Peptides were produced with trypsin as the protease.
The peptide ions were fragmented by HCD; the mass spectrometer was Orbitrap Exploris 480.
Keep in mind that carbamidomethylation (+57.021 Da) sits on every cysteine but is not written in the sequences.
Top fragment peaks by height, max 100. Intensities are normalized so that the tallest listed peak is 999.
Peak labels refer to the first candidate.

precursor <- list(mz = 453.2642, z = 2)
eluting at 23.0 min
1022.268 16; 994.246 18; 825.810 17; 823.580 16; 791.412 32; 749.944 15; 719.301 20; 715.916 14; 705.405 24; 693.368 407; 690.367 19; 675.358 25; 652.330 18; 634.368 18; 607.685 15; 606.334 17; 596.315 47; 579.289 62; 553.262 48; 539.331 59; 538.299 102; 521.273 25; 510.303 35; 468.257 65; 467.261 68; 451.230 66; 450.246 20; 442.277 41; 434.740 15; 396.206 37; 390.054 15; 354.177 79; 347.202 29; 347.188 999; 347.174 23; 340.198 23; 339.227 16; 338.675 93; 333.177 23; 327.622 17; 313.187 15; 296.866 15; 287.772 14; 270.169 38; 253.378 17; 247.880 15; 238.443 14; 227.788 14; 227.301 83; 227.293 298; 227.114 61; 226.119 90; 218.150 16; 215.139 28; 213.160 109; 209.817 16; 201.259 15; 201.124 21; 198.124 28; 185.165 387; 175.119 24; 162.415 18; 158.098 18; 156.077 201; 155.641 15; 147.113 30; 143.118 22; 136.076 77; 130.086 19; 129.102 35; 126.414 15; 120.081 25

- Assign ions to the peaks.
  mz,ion
156.077,y1
227.114,y2
340.198,y3
468.257,y4
596.315,y5
693.368,y6
347.188,y6++
213.160,b2
450.246,y4-H2O
451.230,y4-NH3
226.119,y4-NH3++
579.289,y5-NH3
338.675,y6-NH3++
185.165,a2
313.187,QLA internal
354.177,PQQ internal
467.261,PQQL internal
538.299,PQQLA internal

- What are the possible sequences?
  - LVPQQLAH (almost certain)
Another precursor seems to contribute: VNHAVLAVGYGEK/3 at m/z 452.91, with y1 147.113, y3 333.177, y5 553.262, b6 634.368, y6 652.330, b7 705.405